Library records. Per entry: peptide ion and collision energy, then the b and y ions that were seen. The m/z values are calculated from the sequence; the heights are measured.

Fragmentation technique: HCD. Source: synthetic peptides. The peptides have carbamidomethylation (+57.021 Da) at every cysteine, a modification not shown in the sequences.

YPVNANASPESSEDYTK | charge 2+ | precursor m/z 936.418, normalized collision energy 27
```
147.113: 10 [y1]
248.160: 18 [y2]
261.123: 33 [b2]
360.192: 19 [b3]
411.224: 16 [y3]
474.235: 14 [b4]
526.251: 12 [y4]
545.272: 18 [b5]
655.293: 6 [y5]
659.315: 14 [b6]
730.352: 17 [b7]
742.325: 9 [y6]
756.826: 2 [y14^2+]
806.360: 2 [y15^2+]
817.384: 21 [b8]
829.357: 18 [y7]
854.887: 62 [y16^2+]
958.400: 5 [y8]
1043.479: 7 [b10]
1055.453: 100 [y9]
1130.511: 3 [b11]
1142.485: 74 [y10]
1213.522: 38 [y11]
1327.565: 51 [y12]
1346.586: 4 [b13]
1398.602: 34 [y13]
1461.613: 18 [b14]
1512.645: 58 [y14]
1611.713: 24 [y15]
1624.676: 3 [b15]
1725.724: 2 [b16]
```

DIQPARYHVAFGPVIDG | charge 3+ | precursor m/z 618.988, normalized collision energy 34
```
191.066: 96 [y2]
229.118: 53 [b2]
304.150: 13 [y3]
357.177: 13 [b3]
491.249: 64 [b8^2+]
500.271: 6 [y5]
540.783: 54 [b9^2+]
576.301: 57 [b10^2+]
649.836: 23 [b11^2+]
678.346: 100 [b12^2+]
681.368: 3 [b6]
726.873: 17 [b13^2+]
776.407: 29 [b14^2+]
813.923: 1 [y15^2+]
844.431: 3 [b7]
981.490: 9 [b8]
1080.558: 8 [b9]
1151.596: 7 [b10]
1298.664: 2 [b11]
```

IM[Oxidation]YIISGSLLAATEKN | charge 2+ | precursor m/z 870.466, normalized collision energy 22
```
261.127: 72 [b2]
261.156: 16 [y2]
390.198: 16 [y3]
424.190: 68 [b3]
491.246: 36 [y4]
537.274: 96 [b4]
562.283: 36 [y5]
633.320: 36 [y6]
650.358: 52 [b5]
737.390: 16 [b6]
740.406: 8 [y14^2+]
746.404: 20 [y7]
794.412: 4 [b7]
804.439: 4 [b15^2+]
813.924: 12 [y15^2+]
859.488: 8 [y8]
881.444: 8 [b8]
946.520: 12 [y9]
994.528: 8 [b9]
1003.542: 44 [y10]
1090.574: 100 [y11]
1107.612: 16 [b10]
1178.649: 12 [b11]
1203.658: 76 [y12]
1249.686: 12 [b12]
1316.742: 20 [y13]
1479.805: 44 [y14]
```

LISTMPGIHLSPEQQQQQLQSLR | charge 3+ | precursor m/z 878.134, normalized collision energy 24
```
175.119: 5 [y1]
227.175: 27 [b2]
288.203: 3 [y2]
314.207: 5 [b3]
375.235: 9 [y3]
415.255: 4 [b4]
500.780: 3 [y8^2+]
503.294: 8 [y4]
546.296: 6 [b5]
564.810: 1 [y9^2+]
616.378: 6 [y5]
741.887: 10 [y12^2+]
744.436: 8 [y6]
785.403: 1 [y13^2+]
816.924: 3 [b15^2+]
872.495: 10 [y7]
880.954: 3 [b16^2+]
910.474: 6 [y15^2+]
995.527: 3 [y17^2+]
1000.553: 6 [y8]
1009.012: 3 [b18^2+]
1044.053: 100 [y18^2+]
1109.573: 16 [y19^2+]
1128.612: 5 [y9]
1150.629: 4 [b11]
1160.097: 14 [y20^2+]
1203.613: 94 [y21^2+]
1256.671: 1 [y10]
1260.155: 3 [y22^2+]
1376.724: 1 [b13]
1482.766: 4 [y12]
1504.783: 1 [b14]
1569.798: 4 [y13]
```

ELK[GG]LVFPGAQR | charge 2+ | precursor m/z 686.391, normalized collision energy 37
```
175.119: 20 [y1]
243.134: 7 [b2]
303.178: 5 [y2]
431.236: 8 [y4]
485.272: 28 [b3]
528.289: 85 [y5]
598.356: 4 [b4]
675.357: 91 [y6]
774.426: 100 [y7]
887.510: 91 [y8]
1129.648: 14 [y9]
```

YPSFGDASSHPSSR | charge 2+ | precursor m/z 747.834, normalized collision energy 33
```
175.119: 11 [y1]
261.123: 24 [b2]
262.151: 4 [y2]
348.155: 18 [b3]
349.183: 5 [y3]
414.702: 4 [y8^2+]
446.236: 71 [y4]
472.215: 3 [y9^2+]
495.224: 3 [b4]
500.726: 7 [y10^2+]
552.245: 2 [b5]
574.260: 23 [y11^2+]
583.295: 17 [y5]
617.776: 24 [y12^2+]
666.302: 100 [y13^2+]
667.272: 8 [b6]
670.327: 18 [y6]
757.359: 27 [y7]
828.396: 43 [y8]
943.423: 19 [y9]
1000.444: 61 [y10]
1049.432: 9 [b10]
1147.513: 29 [y11]
1234.545: 55 [y12]
1331.597: 6 [y13]
```

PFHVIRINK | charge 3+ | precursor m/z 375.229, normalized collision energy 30
```
147.113: 26 [y1]
191.597: 2 [b3^2+]
245.128: 9 [b2]
261.156: 6 [y2]
322.216: 2 [y5^2+]
371.750: 9 [y6^2+]
374.240: 3 [y3]
375.724: 9 [b6^2+]
382.187: 17 [b3]
432.266: 8 [b7^2+]
440.280: 100 [y7^2+]
481.256: 3 [b4]
489.288: 3 [b8^2+]
513.814: 30 [y8^2+]
530.341: 13 [y4]
643.425: 68 [y5]
742.493: 90 [y6]
879.552: 4 [y7]
```

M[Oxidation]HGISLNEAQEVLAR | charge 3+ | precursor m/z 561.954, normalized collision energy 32
```
175.119: 29 [y1]
246.156: 19 [y2]
285.102: 14 [b2]
359.240: 43 [y3]
385.187: 14 [b7^2+]
449.708: 31 [b8^2+]
455.207: 16 [b4]
458.309: 60 [y4]
542.239: 29 [b5]
587.351: 100 [y5]
655.323: 25 [b6]
715.410: 77 [y6]
769.366: 43 [b7]
786.447: 31 [y7]
898.409: 34 [b8]
915.489: 15 [y8]
969.446: 17 [b9]
```

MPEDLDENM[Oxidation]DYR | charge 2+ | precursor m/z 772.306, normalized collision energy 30
```
175.119: 11 [y1]
229.101: 13 [b2]
338.182: 79 [y2]
358.143: 26 [b3]
453.209: 5 [y3]
473.170: 23 [b4]
536.224: 3 [y8^2+]
586.254: 7 [b5]
600.245: 6 [y4]
701.281: 8 [b6]
706.785: 100 [y11^2+]
714.288: 16 [y5]
830.324: 2 [b7]
843.330: 25 [y6]
958.357: 41 [y7]
1071.441: 23 [y8]
1186.468: 38 [y9]
1206.429: 7 [b10]
1315.511: 26 [y10]
1412.563: 11 [y11]
```